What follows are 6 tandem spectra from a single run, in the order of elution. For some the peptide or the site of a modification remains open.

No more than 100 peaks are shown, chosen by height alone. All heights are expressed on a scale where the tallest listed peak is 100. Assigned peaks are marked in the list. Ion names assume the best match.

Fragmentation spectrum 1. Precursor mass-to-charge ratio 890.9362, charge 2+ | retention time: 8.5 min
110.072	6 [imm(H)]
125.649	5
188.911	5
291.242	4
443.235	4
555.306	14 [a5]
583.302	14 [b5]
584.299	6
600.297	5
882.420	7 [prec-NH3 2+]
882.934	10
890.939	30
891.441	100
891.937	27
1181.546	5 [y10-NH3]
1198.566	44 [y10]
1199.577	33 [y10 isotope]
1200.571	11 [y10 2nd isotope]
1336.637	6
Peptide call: LFNAHPTGEMNKHER 60%; else something unlisted 40%
Precursor neutral mass: 1779.858 Da

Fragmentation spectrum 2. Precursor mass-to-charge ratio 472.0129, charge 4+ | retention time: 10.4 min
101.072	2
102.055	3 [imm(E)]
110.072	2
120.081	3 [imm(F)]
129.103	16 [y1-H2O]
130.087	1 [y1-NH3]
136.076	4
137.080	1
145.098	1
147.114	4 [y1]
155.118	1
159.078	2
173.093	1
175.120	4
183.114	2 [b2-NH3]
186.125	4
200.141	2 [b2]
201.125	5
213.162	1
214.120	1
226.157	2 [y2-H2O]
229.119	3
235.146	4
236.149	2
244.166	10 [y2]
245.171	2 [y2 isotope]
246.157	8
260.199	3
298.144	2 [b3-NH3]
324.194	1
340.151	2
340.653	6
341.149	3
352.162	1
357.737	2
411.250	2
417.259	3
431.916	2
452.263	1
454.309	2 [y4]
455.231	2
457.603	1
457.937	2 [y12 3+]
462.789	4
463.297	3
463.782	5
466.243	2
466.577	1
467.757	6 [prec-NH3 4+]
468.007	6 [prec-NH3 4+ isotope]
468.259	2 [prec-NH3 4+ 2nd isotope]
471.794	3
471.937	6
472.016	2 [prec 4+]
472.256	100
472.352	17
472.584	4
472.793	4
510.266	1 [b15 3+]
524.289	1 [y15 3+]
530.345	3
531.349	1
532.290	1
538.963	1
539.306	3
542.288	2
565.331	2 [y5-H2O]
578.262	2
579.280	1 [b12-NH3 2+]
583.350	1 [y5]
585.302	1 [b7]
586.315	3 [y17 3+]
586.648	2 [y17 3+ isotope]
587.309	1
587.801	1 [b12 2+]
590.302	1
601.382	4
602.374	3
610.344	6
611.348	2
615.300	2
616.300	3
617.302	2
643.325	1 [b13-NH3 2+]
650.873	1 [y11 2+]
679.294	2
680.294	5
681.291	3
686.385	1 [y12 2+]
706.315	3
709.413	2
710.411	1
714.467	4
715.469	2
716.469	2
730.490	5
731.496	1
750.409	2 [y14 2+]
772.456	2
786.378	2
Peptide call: KADAGAAKEFNAKEPLPK 99%
Modified residues: none
Chemical formula: C84H137N23O26
Monoisotopic mass: 1884.0105 Da
Matched intensity: 22%
Precursor neutral mass: 1884.022 Da
Likely interfering peptide: HVDPEQVAQHVR (3+, m/z 472.25): y1 175.12, b3 352.16, y3 411.25, y4 539.31, b5 578.26, y5 610.34, y6 709.41

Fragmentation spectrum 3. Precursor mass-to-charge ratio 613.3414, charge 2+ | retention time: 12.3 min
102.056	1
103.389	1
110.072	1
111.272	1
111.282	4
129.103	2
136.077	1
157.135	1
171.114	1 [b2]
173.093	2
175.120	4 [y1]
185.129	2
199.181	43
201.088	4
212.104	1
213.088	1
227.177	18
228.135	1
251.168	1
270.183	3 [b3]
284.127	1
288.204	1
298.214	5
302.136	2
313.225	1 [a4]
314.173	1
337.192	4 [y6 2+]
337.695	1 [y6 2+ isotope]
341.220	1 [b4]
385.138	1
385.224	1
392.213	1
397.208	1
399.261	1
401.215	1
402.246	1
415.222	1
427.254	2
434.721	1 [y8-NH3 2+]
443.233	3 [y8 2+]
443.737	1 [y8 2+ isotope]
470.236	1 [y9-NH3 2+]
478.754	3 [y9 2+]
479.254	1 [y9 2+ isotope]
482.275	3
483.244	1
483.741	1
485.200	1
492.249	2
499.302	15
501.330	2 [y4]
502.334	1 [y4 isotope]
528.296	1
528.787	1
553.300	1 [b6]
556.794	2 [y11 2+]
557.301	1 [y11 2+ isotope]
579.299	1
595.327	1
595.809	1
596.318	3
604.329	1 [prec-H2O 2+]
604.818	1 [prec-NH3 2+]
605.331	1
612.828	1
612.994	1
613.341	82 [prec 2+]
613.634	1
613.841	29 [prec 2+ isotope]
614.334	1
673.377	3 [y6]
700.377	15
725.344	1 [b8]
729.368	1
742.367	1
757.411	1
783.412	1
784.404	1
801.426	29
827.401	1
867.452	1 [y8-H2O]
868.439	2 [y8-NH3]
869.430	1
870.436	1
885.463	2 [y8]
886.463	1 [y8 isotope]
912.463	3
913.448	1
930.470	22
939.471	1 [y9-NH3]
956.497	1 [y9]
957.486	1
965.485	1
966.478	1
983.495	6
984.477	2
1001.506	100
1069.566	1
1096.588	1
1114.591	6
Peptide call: LGVAPDGDLRGR 90%
Modified residues: none
Chemical formula: C51H88N18O17
Monoisotopic mass: 1224.6575 Da
Matched intensity: 32%
Precursor neutral mass: 1224.668 Da

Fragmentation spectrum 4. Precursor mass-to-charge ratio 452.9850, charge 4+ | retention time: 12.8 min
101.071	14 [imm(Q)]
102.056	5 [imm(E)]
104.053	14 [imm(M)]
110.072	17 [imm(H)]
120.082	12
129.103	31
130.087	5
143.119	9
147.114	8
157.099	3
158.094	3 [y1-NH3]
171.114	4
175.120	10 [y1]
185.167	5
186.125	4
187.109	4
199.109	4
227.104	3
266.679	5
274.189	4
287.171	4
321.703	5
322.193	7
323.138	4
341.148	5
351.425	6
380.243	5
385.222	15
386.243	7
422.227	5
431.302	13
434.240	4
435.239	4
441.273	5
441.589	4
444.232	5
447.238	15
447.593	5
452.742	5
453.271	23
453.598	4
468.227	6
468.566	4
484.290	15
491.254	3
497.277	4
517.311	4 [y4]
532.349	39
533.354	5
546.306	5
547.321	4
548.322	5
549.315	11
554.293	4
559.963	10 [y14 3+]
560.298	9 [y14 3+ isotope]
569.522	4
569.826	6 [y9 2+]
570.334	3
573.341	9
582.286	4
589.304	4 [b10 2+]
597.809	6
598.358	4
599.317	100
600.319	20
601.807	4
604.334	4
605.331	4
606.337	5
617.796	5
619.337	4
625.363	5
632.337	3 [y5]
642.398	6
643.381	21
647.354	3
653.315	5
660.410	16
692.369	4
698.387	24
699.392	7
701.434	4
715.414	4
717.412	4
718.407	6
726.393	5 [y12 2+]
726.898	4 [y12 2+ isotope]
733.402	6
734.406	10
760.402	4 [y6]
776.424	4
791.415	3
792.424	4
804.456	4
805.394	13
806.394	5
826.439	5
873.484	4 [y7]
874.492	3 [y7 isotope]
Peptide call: MPENAQHKLQDTLQR 90%
Modified residues: none
Chemical formula: C75H125N25O25S
Monoisotopic mass: 1807.8999 Da
Matched intensity: 15%
Precursor neutral mass: 1807.911 Da
Likely interfering peptide: RIDVDVQTGKVK (3+, m/z 453.27): y1 147.11, b3 385.22, y4 431.30, b4 484.29, y5 532.35, b5 599.32, y6 660.41, b6 698.39

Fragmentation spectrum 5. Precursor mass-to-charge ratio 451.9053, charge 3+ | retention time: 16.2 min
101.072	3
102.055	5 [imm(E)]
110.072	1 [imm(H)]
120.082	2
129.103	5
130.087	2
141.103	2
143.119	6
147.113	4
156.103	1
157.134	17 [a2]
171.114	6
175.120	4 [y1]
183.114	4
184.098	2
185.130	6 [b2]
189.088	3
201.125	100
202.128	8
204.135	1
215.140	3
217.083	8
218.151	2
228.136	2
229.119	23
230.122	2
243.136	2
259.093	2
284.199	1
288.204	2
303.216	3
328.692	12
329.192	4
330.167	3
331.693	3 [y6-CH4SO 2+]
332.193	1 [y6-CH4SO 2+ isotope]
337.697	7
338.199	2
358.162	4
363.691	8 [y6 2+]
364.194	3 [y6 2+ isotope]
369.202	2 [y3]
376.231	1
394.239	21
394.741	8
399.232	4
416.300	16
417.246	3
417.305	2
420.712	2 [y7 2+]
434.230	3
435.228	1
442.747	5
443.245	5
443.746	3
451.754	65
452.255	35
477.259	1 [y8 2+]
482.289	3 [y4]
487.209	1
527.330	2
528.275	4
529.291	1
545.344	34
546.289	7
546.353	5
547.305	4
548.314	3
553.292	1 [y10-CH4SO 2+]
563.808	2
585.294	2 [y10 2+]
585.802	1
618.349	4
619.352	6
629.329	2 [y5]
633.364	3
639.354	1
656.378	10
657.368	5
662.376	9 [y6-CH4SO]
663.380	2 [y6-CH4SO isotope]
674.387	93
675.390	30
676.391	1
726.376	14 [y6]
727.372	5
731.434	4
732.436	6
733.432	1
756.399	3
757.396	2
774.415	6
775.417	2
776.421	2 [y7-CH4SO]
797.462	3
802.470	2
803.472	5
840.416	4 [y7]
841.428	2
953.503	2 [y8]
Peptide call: ALSELNPM(+15.99)LGHR 90%
Modified residues: oxidation on M8
Chemical formula: C57H96N18O18S
Monoisotopic mass: 1352.6871 Da
Matched intensity: 12%
Precursor neutral mass: 1352.694 Da
Likely interfering peptide: VALALTEGK (2+, m/z 451.27): y1 147.11, b2 171.11, y2 204.14, b3 284.20, y4 434.23, y6 618.35, y7 731.43, y8 802.47

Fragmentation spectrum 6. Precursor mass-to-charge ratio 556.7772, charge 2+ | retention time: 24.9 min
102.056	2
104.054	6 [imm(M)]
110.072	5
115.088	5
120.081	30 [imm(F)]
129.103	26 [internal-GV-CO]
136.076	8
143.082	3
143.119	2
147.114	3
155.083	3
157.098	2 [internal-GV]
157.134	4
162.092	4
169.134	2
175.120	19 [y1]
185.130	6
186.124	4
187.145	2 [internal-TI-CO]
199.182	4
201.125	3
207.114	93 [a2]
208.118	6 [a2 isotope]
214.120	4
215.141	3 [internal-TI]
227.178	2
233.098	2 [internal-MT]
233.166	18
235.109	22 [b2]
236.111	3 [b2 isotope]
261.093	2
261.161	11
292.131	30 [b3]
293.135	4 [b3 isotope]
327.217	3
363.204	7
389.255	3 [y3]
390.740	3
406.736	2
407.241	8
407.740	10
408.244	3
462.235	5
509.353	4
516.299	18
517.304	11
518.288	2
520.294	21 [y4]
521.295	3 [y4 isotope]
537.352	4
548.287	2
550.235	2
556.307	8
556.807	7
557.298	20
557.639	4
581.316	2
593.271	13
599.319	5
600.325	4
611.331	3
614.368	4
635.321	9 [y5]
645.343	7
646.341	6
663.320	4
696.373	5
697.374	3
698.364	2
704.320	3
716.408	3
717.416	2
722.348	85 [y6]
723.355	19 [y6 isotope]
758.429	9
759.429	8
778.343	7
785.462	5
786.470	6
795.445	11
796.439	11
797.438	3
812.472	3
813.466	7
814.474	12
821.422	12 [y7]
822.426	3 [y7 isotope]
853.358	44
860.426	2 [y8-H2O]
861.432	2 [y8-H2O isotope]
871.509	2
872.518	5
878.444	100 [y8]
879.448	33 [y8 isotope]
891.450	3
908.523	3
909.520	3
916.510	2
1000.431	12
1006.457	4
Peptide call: SFGVSDMTIR 99%
Modified residues: none
Chemical formula: C47H77N13O16S
Monoisotopic mass: 1111.5332 Da
Matched intensity: 55%
Precursor neutral mass: 1111.540 Da
Likely interfering peptide: AAAAKADPVILEPIMR (3+, m/z 555.99): b2 143.08, b3 214.12, y4 516.30, b7 599.32, y5 645.34, b8 696.37, y6 758.43, b9 795.45, y7 871.51, b10 908.52

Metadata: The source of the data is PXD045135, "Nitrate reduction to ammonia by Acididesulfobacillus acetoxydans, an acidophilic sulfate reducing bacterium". Derived from Acididesulfobacillus acetoxydans. Sample conditions: strain: DSM 29876; material: cells; medium: anoxic basal medium with glycerol and yeast extract; time: mid-exponential phase; treatment: nitrate as electron acceptor (20 mM nitrate). The protease here was trypsin. Instrument: Orbitrap Exploris 480 (fragmentation by HCD).